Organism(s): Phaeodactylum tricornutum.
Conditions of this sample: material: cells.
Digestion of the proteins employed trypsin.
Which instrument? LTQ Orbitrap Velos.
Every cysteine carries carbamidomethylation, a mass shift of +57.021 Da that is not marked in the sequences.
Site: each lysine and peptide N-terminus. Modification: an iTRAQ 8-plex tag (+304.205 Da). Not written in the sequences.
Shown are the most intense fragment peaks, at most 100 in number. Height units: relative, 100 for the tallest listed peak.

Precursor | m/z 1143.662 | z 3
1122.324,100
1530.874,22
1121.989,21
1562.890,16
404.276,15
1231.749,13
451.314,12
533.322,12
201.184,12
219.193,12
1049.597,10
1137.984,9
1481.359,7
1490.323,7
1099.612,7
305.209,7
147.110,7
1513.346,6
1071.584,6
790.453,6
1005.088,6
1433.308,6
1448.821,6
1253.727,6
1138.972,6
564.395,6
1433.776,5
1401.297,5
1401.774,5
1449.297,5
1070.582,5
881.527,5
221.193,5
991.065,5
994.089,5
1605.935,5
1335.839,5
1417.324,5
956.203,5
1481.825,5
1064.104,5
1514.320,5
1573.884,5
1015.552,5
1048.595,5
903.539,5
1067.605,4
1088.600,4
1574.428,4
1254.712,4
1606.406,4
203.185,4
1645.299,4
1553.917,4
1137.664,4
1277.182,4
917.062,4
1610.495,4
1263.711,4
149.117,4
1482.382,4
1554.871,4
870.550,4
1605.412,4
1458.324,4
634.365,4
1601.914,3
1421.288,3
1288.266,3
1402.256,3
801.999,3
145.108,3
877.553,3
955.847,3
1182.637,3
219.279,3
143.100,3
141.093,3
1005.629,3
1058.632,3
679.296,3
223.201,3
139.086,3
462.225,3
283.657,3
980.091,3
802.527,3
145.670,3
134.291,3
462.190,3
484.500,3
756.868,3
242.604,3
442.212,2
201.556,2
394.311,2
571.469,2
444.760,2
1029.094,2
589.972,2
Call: not identified